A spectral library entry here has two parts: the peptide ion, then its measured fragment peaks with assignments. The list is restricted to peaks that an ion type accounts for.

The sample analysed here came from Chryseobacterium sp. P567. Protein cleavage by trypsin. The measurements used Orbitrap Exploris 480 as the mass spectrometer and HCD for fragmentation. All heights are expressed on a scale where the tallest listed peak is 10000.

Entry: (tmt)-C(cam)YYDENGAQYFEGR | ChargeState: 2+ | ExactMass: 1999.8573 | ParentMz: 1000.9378
* (390.200 | 10000) [b1]
* (230.170 | 7920) [whole tag]
* (831.352 | 6201) [b4]
* (1171.518 | 6050) [y10 iso1]
* (232.140 | 5634) [y2]
* (1170.517 | 5488) [y10]
* (362.206 | 4833) [a1]
* (175.119 | 4335) [y1]
* (553.265 | 4089) [b2]
* (716.326 | 3342) [b3]
* (136.075 | 3141) [imm(Y)]
* (960.395 | 2672) [b5]
* (1203.495 | 2519) [b8 iso1]
* (525.268 | 2488) [a2]
* (992.429 | 2468) [precursor-NH3^2]
* (1202.494 | 2396) [b8]
* (1041.466 | 2086) [y9]
* (120.081 | 2063) [imm(F)]
* (1330.562 | 1942) [b9]
* (1131.461 | 1895) [b7]
* (1075.440 | 1679) [b6 iso1]
* (112.086 | 1523) [imm(R-NH3)]
* (927.427 | 1374) [y8]
* (671.309 | 1343) [y5]
* (870.396 | 1330) [y7]
* (1074.431 | 1302) [b6]
* (344.156 | 1282) [y3-NH3]
* (158.092 | 1229) [y1-NH3]
* (1611.673 | 1189) [y13]
* (1285.527 | 1020) [y11]
* (283.142 | 947) [YF-CO internal]
* (215.114 | 930) [y2-NH3]
* (311.137 | 840) [YF internal]
* (1024.438 | 759) [y9-NH3]
$$$$
Probability: 99%

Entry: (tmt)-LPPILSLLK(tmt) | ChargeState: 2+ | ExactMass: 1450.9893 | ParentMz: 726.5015
* (1109.746 | 10000) [y8]
* (555.377 | 8975) [y8^2]
* (343.253 | 8491) [b1]
* (230.170 | 8306) [whole tag]
* (315.259 | 5073) [a1]
* (689.474 | 3323) [y4]
* (376.275 | 2910) [y1]
* (802.557 | 2534) [y5]
* (1012.693 | 2449) [y7]
* (489.359 | 2168) [y2]
* (602.443 | 1368) [y3]
* (421.280 | 1133) [PPIL internal]
* (308.196 | 1118) [PPI internal]
* (506.851 | 845) [y7^2]
* (183.149 | 826) [PI-CO internal]
* (915.641 | 815) [y6]
* (621.396 | 756) [PPILSL internal]
* (211.144 | 714) [PI internal]
* (508.312 | 652) [PPILS internal]
* (440.306 | 627) [b2]
* (650.443 | 533) [b4]
* (963.640 | 379) [b7]
* (324.227 | 363) [PIL internal]
* (1091.736 | 360) [y8-H2O]
* (850.558 | 343) [b6]
* (1076.725 | 330) [b8]
* (763.526 | 324) [b5]
* (195.112 | 288) [PP internal]
* (546.372 | 270) [y8-H2O^2]
* (167.117 | 214) [PP-CO internal]
* (411.259 | 203) [PILS internal]
* (622.451 | 196) [a4]
$$$$
Probability: 99%

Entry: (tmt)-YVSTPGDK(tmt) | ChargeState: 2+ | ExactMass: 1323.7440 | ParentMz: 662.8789
* (230.170 | 10000) [whole tag]
* (645.377 | 8633) [y4]
* (376.276 | 8575) [y1]
* (393.233 | 5809) [b1]
* (833.455 | 4259) [y6]
* (680.381 | 3814) [b4]
* (949.480 | 3507) [b7]
* (492.302 | 3434) [b2]
* (579.334 | 3030) [b3]
* (932.525 | 2818) [y7]
* (365.239 | 1709) [a1]
* (653.876 | 1619) [precursor-H2O^2]
* (746.426 | 1482) [y5]
* (652.385 | 1245) [a4]
* (464.307 | 1212) [a2]
* (491.302 | 686) [y2]
* (548.326 | 428) [y3]
* (815.448 | 415) [y6-H2O]
$$$$
Probability: 99%

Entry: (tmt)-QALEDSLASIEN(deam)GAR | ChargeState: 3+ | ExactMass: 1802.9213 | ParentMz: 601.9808
* (303.178 | 10000) [y3]
* (873.450 | 9141) [b6]
* (786.419 | 6621) [b5]
* (855.440 | 6577) [b6-H2O]
* (747.363 | 6426) [y7]
* (547.247 | 5815) [y5]
* (542.350 | 5581) [b3]
* (818.399 | 5503) [y8]
* (429.266 | 4382) [b2]
* (418.205 | 4023) [y4]
* (671.393 | 3164) [b4]
* (175.119 | 2219) [y1]
* (660.332 | 2091) [y6]
* (173.128 | 2083) [SL-CO internal]
* (358.229 | 1635) [b1]
* (1126.595 | 1295) [b9-H2O]
* (986.534 | 1285) [b7]
* (230.170 | 914) [whole tag]
* (401.177 | 883) [y4-NH3]
* (800.388 | 857) [y8-H2O]
* (201.123 | 831) [SL internal]
* (845.457 | 811) [a6]
* (529.237 | 775) [y5-H2O]
* (158.092 | 770) [y1-NH3]
* (245.077 | 767) [ED internal]
* (227.066 | 757) [ED-H2O internal]
* (400.194 | 604) [y4-H2O]
* (185.055 | 580) [DS-H2O internal]
* (968.526 | 563) [b7-H2O]
* (1057.575 | 448) [b8]
* (286.151 | 439) [y3-NH3]
* (159.077 | 402) [AS internal]
* (530.219 | 400) [y5-NH3]
* (215.138 | 397) [LE-CO internal]
* (958.545 | 397) [a7]
* (729.354 | 395) [y7-H2O]
* (243.134 | 385) [LE internal]
* (931.481 | 385) [y9]
* (514.355 | 382) [a3]
* (175.071 | 381) [DS-CO internal]
* (185.128 | 368) [AL internal]
* (643.397 | 358) [a4]
* (246.156 | 346) [y2]
* (203.066 | 327) [DS internal]
$$$$
Probability: 99%